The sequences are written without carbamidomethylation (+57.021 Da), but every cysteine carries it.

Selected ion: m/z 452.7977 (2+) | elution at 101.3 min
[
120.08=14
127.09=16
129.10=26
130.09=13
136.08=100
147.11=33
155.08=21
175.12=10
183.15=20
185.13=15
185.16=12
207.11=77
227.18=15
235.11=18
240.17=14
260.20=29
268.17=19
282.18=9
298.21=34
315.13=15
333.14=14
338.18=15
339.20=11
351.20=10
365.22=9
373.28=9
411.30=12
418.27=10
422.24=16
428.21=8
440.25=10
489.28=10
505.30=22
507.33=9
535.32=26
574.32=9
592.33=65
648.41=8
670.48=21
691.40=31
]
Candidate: AYALLLLK
Match confidence: very high, 98%
Modified residues: none | Formula: C45H77N9O10 | Calculated mass: 903.5793 Da | Mass error: +1.7 ppm | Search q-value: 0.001
Marked peaks:
147.11  y1 +K
260.20  y2 +L
373.28  y3 +L
670.48  y6 +ALL
235.11  b2 +AY
129.10  y1-H2O
130.09  y1-NH3
207.11  a2
298.21  internal ALL
411.30  internal ALLL
136.08  Y immonium

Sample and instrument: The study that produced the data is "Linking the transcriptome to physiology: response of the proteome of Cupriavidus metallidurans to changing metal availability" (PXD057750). The sample was obtained from Cupriavidus metallidurans CH34. Proteins were digested with trypsin. Spectra were recorded on Orbitrap Exploris 480 using HCD fragmentation.